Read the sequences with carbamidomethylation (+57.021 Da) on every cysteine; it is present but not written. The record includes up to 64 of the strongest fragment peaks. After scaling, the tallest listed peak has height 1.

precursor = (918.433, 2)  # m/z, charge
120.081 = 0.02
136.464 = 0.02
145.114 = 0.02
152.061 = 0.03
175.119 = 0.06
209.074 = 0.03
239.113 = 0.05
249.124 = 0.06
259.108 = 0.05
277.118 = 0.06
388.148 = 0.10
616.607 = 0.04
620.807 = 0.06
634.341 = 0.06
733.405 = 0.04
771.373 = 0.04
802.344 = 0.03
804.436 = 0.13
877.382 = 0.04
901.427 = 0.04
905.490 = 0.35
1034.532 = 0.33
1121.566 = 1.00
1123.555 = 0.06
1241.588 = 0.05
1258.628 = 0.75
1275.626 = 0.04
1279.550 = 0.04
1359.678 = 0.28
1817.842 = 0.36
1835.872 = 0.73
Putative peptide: EFEATHSETAVNLMTR - high, 99%
Monoisotopic mass: 1834.8520 Da
Matched intensity: 86%
Bonds covered: 10 of 15
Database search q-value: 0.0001
Species: Trichoplusia ni
Residues the ladder does not order: E1-F2, E3-A4, N12-T15
Fragment annotation: Imm-F 120.081; y1 175.119; internal-TH 239.113; a2 249.124; b2-H2O 259.108; b2 277.118; b3-H2O 388.148; y11-H2O++ 620.807; y5 634.341; y6 733.405; y14-H2O++ 771.373; b7 802.344; y7 804.436; y8 905.490; y9 1034.532; y10 1121.566; y11-NH3 1241.588; y11 1258.628; y12 1359.678; p 1835.872

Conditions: The study's record names Spodoptera frugiperda and Trichoplusia ni. Conditions of this sample: strain: High Five; material: cells; extract: tryptic peptides, high pH reversed-phase prefractionated; method: MaxQuant Andromeda peak list, HCD FTMS. Enzyme: trypsin. The peak lists were processed by MaxQuant, which moves fragments of known charge to their 1+ m/z.